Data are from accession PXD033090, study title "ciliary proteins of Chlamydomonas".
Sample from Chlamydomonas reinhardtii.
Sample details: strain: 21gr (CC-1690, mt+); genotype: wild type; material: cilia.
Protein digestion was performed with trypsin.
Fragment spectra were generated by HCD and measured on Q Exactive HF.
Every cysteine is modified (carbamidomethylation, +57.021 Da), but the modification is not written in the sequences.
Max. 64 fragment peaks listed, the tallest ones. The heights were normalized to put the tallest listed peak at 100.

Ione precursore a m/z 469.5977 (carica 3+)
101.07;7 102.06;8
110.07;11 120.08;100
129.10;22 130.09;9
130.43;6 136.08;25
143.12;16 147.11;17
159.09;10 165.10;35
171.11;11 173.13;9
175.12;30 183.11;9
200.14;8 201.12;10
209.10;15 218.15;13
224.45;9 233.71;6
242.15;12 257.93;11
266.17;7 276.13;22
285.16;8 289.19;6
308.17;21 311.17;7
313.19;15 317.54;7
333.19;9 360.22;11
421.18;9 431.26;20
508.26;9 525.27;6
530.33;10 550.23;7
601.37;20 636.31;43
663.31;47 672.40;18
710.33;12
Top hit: AHVAEQVAAVAAAAK [99%]
Modifications: none
Formula: C61H103N19O19
Explained intensity: 42%
Backbone bonds with an ion: 11 of 14
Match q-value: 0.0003
From protein: Uncharacterized protein (CHLRE_11g467580v5, A0A2K3D7D0)
Organism: Chlamydomonas reinhardtii
Observed mass: 1405.771 Da
Stretches of unproven order: A1-H2, A4-Q6
Interpreted peaks:
101.07;7(Imm-Q) 102.06;8(Imm-E)
110.07;11(Imm-H) 120.08;100(unknown)
129.10;22(y1-H2O) 130.09;9(y1-NH3)
130.43;6(unknown) 136.08;25(unknown)
143.12;16(unknown) 147.11;17(y1)
159.09;10(unknown) 165.10;35(unknown)
171.11;11(unknown) 173.13;9(unknown)
175.12;30(unknown) 183.11;9(unknown)
200.14;8(y2-H2O) 201.12;10(y2-NH3)
209.10;15(b2) 218.15;13(y2)
224.45;9(unknown) 233.71;6(unknown)
242.15;12(int. VAA) 257.93;11(unknown)
266.17;7(unknown) 276.13;22(unknown)
285.16;8(int. AAAA) 289.19;6(y3)
308.17;21(b3) 311.17;7(unknown)
313.19;15(int. AAVA) 317.54;7(unknown)
333.19;9(unknown) 360.22;11(y4)
421.18;9(unknown) 431.26;20(y5)
508.26;9(unknown) 525.27;6(unknown)
530.33;10(y6) 550.23;7(unknown)
601.37;20(y7) 636.31;43(b6)
663.31;47(unknown) 672.40;18(y8)
710.33;12(unknown)